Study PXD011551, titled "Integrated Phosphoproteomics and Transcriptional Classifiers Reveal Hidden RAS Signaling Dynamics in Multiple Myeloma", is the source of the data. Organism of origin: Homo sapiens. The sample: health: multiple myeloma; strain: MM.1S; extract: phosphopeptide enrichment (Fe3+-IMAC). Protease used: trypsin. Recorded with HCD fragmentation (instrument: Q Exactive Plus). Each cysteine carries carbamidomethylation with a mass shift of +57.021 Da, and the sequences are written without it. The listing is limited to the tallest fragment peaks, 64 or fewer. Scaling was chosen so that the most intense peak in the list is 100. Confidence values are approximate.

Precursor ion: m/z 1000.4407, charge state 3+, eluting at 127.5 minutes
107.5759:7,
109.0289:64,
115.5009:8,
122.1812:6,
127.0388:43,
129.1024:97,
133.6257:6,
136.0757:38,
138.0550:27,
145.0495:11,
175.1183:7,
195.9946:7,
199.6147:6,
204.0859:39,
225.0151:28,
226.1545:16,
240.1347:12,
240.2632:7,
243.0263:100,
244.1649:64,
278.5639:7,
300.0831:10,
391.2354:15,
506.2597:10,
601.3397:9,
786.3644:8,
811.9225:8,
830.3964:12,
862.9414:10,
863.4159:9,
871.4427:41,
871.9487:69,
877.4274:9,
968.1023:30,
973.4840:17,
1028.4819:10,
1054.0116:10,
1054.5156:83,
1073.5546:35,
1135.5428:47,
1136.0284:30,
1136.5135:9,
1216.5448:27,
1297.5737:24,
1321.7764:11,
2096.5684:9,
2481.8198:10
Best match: KGAAEEAELEDS[+79.9663]DDEEKPVKQDDFPK (0.90)
Modified residues: phosphorylation on S12 | Monoisotopic mass: 2998.2969 Da | Precursor mass error: +1.1 ppm | Explained intensity: 25% | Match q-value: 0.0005 | Taxon: Homo sapiens | Neutral mass: 2998.300 Da | Order not shown by the fragments: K1-E8, L9-E10, D11-E16, P18-V19, K20-D22, P25-K26
Peak labels: y(1)-H2O 129.10; y(2)-H2O 226.15; b(3)-NH3 240.13; y(2) 244.16; y(3) 391.24; y(4) 506.26; y(10)++ 601.34; b(8) 786.36; y(7) 877.43; b(10) 1028.48; y(9) 1073.55